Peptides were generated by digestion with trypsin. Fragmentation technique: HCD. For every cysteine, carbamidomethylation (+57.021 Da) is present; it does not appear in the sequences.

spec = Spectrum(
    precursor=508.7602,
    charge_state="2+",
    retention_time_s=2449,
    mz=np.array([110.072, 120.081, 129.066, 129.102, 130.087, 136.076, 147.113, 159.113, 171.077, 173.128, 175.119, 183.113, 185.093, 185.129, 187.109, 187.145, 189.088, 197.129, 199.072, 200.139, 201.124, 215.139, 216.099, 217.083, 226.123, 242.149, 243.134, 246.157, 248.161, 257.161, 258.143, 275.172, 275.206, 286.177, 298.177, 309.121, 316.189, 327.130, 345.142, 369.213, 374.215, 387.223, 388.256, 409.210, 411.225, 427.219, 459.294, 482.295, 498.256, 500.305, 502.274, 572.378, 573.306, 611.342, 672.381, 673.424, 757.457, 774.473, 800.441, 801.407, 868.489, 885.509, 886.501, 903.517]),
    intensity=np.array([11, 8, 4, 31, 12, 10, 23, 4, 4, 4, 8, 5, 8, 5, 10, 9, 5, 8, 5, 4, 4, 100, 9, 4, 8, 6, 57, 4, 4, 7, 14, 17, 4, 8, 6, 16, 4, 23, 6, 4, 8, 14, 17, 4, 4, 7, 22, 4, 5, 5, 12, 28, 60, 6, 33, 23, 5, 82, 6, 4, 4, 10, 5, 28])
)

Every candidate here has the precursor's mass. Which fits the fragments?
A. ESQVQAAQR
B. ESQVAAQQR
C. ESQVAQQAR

Chosen: C (ESQVAQQAR). Matched b and y ions: 7 for A, 7 for B and 9 for C.

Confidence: near certain, 99%
Assigned peaks: 175.12 [y1] | 189.09 [a2] | 199.07 [b2-H2O] | 217.08 [b2] | 246.16 [y2] | 327.13 [b3-H2O] | 345.14 [b3] | 374.22 [y3] | 502.27 [y4] | 573.31 [y5] | 672.38 [y6] | 800.44 [y7]